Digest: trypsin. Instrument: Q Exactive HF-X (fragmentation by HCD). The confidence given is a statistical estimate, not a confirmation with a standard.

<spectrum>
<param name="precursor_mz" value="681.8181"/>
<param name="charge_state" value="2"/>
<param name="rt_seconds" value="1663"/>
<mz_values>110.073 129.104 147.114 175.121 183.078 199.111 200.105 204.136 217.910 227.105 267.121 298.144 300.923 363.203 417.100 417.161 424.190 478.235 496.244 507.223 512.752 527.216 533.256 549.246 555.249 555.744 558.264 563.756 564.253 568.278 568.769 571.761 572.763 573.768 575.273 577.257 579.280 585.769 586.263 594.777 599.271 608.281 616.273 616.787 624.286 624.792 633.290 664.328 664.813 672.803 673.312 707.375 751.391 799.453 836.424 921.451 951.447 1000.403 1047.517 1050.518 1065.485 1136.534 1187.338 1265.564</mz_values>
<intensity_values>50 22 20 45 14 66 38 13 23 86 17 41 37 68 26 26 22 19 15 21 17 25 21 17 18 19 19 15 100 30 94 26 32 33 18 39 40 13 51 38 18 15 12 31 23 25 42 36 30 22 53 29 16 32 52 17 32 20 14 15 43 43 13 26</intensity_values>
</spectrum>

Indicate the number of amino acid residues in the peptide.
The peptide is 12 residues long.

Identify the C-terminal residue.
Arginine, R.

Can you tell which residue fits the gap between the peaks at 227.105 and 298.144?
It works out to 71.039, which fits alanine (A) (residue mass 71.037).

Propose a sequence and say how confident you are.
PEANDEKTDSTR
Est. probability: 99%

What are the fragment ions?
| m/z | ion |
|---|---|
| 175.121 | y1 +R |
| 363.203 | y3 +ST |
| 478.235 | y4 +D |
| 579.280 | y5 +T |
| 707.375 | y6 +K |
| 836.424 | y7 +E |
| 951.447 | y8 +D |
| 1065.485 | y9 +N |
| 533.256 | y9(2+) |
| 1136.534 | y10 +A |
| 568.769 | y10(2+) |
| 1265.564 | y11 +E |
| 633.290 | y11(2+) |
| 227.105 | b2 +PE |
| 298.144 | b3 +A |
| 527.216 | b5 +ND |
| 624.286 | y11-H2O(2+) |
| 199.111 | a2 |
| 673.312 | precursor-NH3(2+) |
| 624.792 | y11-H2O(2+) M+1 |

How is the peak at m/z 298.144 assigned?
m/z 298.144 represents b3, namely the first 3 residues (PEA), charge 1+.

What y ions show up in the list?
y1, y3, y4, y5, y6, y7, y8, y9, y10 and y11.

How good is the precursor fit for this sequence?
Computed m/z 681.8102, giving +11.5 ppm error.